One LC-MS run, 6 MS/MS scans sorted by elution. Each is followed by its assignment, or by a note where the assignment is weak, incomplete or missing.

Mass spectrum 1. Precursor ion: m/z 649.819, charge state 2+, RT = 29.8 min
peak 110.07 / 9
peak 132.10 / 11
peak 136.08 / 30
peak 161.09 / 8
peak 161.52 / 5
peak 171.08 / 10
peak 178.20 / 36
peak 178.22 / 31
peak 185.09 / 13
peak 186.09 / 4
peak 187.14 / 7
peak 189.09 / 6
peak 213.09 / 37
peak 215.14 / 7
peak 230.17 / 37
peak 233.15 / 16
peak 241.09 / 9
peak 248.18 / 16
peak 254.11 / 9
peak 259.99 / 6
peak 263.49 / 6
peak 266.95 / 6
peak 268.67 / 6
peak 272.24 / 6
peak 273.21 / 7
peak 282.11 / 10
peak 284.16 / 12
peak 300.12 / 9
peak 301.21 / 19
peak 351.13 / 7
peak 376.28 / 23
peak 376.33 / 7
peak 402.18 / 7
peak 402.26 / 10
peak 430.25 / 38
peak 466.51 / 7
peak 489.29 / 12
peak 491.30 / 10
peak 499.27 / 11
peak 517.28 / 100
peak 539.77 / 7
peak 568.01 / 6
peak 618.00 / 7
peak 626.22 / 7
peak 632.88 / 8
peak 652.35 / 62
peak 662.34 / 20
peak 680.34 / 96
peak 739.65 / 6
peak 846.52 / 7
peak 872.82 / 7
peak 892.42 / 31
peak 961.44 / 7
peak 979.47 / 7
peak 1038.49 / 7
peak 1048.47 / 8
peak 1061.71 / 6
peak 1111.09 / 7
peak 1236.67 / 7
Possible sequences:
- [TMT6plex]-AESYPDSSTL (99%)
Explained intensity: 66%
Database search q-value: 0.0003
Fragment ions:
132.10	y1
136.08	immonium Y
161.09	internal ST-CO
171.08	internal ST-H2O
185.09	internal PD-CO
189.09	internal ST
213.09	internal PD
215.14	y2-H2O
230.17	cleaved tag
233.15	y2
273.21	a1
282.11	internal PDS-H2O
300.12	internal PDS
301.21	b1
402.26	a2
430.25	b2
489.29	a3
499.27	b3-H2O
517.28	b3
652.35	a4
662.34	b4-H2O
680.34	b4
892.42	b6
961.44	b7-H2O
1048.47	b8-H2O

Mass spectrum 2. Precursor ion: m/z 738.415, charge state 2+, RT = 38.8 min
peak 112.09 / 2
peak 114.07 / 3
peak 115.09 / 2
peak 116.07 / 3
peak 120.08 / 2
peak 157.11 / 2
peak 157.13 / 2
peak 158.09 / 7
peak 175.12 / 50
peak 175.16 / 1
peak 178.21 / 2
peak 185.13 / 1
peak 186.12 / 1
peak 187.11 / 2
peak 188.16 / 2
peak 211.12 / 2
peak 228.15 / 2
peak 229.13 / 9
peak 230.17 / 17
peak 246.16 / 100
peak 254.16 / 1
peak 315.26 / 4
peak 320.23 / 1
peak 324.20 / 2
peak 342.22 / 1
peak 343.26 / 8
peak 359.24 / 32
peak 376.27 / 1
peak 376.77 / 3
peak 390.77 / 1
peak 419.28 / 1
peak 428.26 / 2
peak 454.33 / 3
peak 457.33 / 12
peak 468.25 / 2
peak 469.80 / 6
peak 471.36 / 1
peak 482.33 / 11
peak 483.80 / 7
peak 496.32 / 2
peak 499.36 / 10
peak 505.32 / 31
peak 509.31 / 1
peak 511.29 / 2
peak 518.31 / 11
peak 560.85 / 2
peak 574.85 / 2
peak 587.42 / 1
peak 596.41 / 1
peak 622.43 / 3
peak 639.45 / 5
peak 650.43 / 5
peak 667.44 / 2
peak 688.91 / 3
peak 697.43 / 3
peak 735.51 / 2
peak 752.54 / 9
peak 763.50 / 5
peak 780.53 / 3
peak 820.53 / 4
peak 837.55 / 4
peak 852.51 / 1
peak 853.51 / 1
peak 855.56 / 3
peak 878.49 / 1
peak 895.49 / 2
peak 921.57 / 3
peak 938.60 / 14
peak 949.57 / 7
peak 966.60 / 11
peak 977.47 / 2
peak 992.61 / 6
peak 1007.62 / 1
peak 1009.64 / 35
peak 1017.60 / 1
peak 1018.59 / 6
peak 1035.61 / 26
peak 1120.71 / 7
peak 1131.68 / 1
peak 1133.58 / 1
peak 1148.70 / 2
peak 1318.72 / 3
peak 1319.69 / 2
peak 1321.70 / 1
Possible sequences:
- [TMT6plex]-LRPALGEC[Trioxidation]LAR (90%)
Explained intensity: 61%
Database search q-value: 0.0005
Fragment ions:
112.09	immonium R-NH3
157.11	y1-H2O
157.13	internal AL-CO
158.09	y1-NH3
175.12	y1
185.13	internal AL
228.15	y2-H2O
229.13	y2-NH3
230.17	cleaved tag
246.16	y2
254.16	internal RP
315.26	a1
342.22	y3-NH3
343.26	b1
359.24	y3
390.77	b5++
419.28	b6++
468.25	internal PALGE
471.36	a2
482.33	b2-NH3
483.80	b7++
499.36	b2
596.41	b3
639.45	a4
650.43	b4-NH3
667.44	b4
752.54	a5
763.50	b5-NH3
780.53	b5
820.53	b6-NH3
837.55	b6
938.60	a7
949.57	b7-NH3
966.60	b7
977.47	y9
1133.58	y10

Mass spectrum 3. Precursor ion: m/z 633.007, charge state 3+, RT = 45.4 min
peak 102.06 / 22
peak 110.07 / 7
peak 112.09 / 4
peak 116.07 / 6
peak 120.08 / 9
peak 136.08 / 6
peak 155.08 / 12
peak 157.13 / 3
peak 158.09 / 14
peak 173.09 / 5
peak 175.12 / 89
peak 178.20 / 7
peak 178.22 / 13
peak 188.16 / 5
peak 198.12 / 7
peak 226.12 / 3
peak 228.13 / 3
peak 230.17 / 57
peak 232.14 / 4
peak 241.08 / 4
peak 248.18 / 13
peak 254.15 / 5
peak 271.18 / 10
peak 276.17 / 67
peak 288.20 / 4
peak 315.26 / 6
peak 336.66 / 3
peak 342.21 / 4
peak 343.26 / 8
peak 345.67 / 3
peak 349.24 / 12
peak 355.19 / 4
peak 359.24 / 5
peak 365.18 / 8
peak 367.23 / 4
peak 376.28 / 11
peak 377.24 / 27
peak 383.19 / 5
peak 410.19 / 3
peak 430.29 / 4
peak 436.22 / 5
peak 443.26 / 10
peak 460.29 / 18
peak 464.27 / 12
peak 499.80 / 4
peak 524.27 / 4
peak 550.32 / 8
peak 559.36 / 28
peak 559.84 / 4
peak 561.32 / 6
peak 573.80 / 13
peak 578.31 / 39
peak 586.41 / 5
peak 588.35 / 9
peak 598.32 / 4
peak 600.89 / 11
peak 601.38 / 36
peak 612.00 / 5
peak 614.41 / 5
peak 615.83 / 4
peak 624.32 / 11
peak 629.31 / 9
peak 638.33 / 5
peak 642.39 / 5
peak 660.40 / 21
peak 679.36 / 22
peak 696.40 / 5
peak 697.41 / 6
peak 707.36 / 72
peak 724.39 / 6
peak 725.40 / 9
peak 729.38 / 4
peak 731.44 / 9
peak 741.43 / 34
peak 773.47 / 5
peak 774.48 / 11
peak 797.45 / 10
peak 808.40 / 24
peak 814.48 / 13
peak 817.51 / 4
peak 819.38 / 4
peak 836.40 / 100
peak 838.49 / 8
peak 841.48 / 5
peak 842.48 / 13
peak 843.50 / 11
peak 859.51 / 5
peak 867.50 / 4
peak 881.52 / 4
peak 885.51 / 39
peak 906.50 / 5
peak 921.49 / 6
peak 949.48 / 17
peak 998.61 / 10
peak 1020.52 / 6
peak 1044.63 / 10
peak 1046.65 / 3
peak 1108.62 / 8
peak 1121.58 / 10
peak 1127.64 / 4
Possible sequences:
- [TMT6plex]-AWHGGC[Carbamidomethyl]LALAELGRR selected as M+1 (25%)
Fragment ions:
102.06	immonium E
110.07	immonium H
112.09	immonium R-NH3
158.09	y1-NH3
175.12	y1
443.26	y8++
499.80	y9++
797.45	y7-NH3
814.48	y7
867.50	y8-H2O
885.51	y8

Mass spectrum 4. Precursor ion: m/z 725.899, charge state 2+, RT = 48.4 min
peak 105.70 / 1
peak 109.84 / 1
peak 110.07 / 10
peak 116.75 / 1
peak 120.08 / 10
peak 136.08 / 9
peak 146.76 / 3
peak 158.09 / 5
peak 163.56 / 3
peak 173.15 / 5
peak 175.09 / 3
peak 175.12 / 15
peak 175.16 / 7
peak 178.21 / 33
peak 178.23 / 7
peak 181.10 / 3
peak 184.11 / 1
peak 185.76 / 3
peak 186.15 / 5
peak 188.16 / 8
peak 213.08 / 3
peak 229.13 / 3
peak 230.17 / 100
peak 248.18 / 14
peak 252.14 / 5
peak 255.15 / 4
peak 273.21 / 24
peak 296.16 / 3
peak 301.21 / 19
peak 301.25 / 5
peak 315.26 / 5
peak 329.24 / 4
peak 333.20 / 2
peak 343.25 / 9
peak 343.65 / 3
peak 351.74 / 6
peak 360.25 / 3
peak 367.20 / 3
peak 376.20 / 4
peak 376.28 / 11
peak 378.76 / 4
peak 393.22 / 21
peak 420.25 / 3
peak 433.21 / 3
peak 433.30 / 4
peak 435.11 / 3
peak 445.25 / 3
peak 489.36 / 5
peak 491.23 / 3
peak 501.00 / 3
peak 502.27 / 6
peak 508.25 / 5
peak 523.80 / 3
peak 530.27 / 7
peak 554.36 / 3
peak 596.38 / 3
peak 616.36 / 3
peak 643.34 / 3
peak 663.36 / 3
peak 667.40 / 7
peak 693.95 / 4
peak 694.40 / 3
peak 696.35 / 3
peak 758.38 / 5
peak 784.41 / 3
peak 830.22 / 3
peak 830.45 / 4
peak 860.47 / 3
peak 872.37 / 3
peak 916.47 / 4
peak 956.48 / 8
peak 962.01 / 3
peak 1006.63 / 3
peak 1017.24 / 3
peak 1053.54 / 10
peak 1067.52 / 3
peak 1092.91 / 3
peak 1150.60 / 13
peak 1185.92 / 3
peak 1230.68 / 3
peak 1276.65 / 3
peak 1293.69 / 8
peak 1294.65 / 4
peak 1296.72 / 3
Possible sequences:
- [TMT6plex]-APPTAYIDFAR (99%)
Explained intensity: 49%
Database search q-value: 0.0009
Fragment ions:
120.08	immonium F
136.08	immonium Y
158.09	y1-NH3
175.12	y1
229.13	y2-NH3
230.17	cleaved tag
273.21	a1
296.16	internal PPT
301.21	b1
367.20	internal PPTA
376.20	y3-NH3
393.22	y3
433.21	internal PTAY
491.23	y4-NH3
508.25	y4
667.40	b5
784.41	y6
830.45	b6
956.48	y8
1053.54	y9
1150.60	y10

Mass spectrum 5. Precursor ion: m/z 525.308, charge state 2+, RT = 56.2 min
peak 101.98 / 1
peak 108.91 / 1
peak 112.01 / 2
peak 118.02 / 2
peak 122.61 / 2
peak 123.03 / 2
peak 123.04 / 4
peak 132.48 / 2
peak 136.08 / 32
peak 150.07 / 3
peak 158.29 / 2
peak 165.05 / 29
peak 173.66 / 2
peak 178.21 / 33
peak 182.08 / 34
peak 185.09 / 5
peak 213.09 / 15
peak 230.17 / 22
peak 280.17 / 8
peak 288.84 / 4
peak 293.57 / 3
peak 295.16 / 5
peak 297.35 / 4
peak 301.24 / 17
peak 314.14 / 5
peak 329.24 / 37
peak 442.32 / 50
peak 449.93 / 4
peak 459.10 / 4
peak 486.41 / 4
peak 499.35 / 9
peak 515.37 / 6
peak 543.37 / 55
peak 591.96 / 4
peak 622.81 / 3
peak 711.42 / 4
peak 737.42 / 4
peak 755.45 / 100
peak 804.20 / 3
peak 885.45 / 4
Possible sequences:
- [TMT6plex]-VLTPDLY (90%)
Explained intensity: 73%
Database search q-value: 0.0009
Fragment ions:
136.08	immonium Y
182.08	y1
185.09	internal PD-CO
213.09	internal PD
230.17	cleaved tag
295.16	y2
301.24	a1
314.14	internal TPD
329.24	b1
442.32	b2
515.37	a3
543.37	b3
755.45	b5

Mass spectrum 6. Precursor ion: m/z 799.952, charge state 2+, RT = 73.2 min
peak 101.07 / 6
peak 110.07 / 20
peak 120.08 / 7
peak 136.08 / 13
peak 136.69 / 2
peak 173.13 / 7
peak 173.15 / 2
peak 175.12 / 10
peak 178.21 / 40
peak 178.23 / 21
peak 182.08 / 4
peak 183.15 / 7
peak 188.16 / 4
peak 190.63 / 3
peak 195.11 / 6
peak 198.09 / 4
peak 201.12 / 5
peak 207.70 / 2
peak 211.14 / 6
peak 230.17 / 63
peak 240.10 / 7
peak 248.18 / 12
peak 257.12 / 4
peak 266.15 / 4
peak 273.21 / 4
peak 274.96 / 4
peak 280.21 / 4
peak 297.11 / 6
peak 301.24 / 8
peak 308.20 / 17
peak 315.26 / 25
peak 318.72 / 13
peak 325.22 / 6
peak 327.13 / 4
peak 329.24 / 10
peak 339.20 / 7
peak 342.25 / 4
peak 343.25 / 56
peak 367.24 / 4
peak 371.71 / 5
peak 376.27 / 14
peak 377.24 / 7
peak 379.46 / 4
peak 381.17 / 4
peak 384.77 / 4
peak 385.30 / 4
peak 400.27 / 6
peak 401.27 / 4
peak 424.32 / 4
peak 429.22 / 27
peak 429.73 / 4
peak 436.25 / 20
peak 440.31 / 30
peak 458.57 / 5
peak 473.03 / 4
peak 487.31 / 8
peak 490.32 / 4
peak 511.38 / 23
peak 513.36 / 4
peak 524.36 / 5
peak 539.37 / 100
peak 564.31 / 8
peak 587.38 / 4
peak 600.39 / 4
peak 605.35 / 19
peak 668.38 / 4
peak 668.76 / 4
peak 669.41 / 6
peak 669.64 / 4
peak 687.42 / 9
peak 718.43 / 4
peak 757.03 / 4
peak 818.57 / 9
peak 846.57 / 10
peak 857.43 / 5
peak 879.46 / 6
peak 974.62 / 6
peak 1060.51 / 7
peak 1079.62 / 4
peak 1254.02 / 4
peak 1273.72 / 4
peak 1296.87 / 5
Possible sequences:
- [TMT6plex]-LPVPPLQQSLDY (99%)
Explained intensity: 47%
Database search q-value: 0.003
Fragment ions:
101.07	immonium Q
136.08	immonium Y
182.08	y1
230.17	cleaved tag
297.11	y2
308.20	internal PPL
315.26	a1
339.20	internal PLQ
343.25	b1
436.25	internal PPLQ
440.31	b2
511.38	a3
539.37	b3
564.31	internal PPLQQ
818.57	a6
846.57	b6
974.62	b7

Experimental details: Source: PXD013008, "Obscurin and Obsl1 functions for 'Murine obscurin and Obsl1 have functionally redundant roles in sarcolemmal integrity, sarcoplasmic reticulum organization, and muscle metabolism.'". The sample is from Mus musculus. Whole muscle lysed, acto-myosin removed by precipitation, trypsin digest, isobaric TMT labelling, pooled and fractionated by high pH reverse phase; nano UPLC C18 on Orbitrap with HCD and EThcD fragmentation. Sample conditions: run type: fraction series; material: soleus muscle. Proteins were proteolysed with trypsin. The spectra come from LTQ Orbitrap Elite, and fragmentation was by HCD.